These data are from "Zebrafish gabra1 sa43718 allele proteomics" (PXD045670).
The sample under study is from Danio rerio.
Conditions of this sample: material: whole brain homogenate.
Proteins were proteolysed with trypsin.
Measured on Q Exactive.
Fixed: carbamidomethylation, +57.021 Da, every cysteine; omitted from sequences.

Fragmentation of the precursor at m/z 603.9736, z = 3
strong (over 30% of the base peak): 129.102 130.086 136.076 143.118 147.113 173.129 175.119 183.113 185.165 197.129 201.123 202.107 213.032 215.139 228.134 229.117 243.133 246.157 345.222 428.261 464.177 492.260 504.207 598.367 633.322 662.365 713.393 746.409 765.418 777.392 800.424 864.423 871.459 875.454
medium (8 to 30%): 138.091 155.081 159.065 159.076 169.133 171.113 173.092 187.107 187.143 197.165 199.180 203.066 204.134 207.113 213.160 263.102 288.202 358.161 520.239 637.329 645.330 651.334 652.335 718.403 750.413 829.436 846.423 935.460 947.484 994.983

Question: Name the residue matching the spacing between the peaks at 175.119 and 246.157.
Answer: Here the gap is 71.038, a match for alanine (A) with its residue mass of 71.037.

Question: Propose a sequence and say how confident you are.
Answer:
1. KFDEILEASDGIM[Oxidation]VAR | confident

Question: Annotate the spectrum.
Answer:
mz,ion
175.12,y1
246.16,y2
345.22,y3
358.16,int(DEI)
428.26,y4-CH4SO
492.26,y4
520.24,b4
598.37,y6-CH4SO
633.32,b5
637.33,y12-NH3++
662.37,y6
713.39,y7-CH4SO
746.41,b6
777.39,y7
800.42,y8-CH4SO
864.42,y8
871.46,y9-CH4SO
875.45,b7
935.46,y9

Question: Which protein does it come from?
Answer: Pyruvate kinase (pkmb, A0A8M2BA79), residues 334 to 349.

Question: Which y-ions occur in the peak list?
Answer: y1, y2, y3, y4, y6, y7, y8 and y9.